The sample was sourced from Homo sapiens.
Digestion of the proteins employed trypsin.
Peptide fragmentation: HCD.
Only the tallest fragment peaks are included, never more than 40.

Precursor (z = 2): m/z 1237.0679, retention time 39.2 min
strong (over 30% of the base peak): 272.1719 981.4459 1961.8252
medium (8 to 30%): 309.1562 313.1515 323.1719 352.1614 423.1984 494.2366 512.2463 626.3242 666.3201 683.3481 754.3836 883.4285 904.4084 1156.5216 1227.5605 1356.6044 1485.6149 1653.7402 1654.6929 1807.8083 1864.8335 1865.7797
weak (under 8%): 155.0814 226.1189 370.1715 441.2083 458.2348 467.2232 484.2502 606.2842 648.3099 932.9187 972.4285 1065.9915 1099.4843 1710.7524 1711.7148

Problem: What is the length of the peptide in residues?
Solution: The peptide is 28 residues long.

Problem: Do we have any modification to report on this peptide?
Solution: No.

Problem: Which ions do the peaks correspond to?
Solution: y2 at 272.1719; y4 at 458.2348; y6 at 626.3242; y7 at 683.3481; y8 at 754.3836; y9 at 883.4285; y12 at 1156.5216; y13 at 1227.5605; y14 at 1356.6044; y17 at 1653.7402; y18 at 1710.7524; y19 at 1807.8083; y19++ at 904.4084; y20 at 1864.8335; y20++ at 932.9187; y21++ at 981.4459; b6 at 441.2083; b7 at 512.2463; b9 at 666.3201; b6-H2O at 423.1984; b7-H2O at 494.2366; b9-H2O at 648.3099; a7 at 484.2502; internal-GP at 155.0814; internal-GPA at 226.1189; internal-PGPG at 309.1562; internal-ASGP at 313.1515; internal-GPAP at 323.1719

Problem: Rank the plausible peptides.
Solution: {"GAASGPAPGPGPAEEAGSEEAGPAGEPR": "99%"}

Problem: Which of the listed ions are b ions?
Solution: b6, b7 and b9.

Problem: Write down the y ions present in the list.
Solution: y2, y4, y6, y7, y8, y9, y12, y13, y14, y17, y18, y19, y20 and y21.

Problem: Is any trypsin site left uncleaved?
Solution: Zero missed sites.

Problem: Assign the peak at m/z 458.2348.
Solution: Peak m/z 458.2348 -> y4: the last 4 residues (GEPR), charge 1+.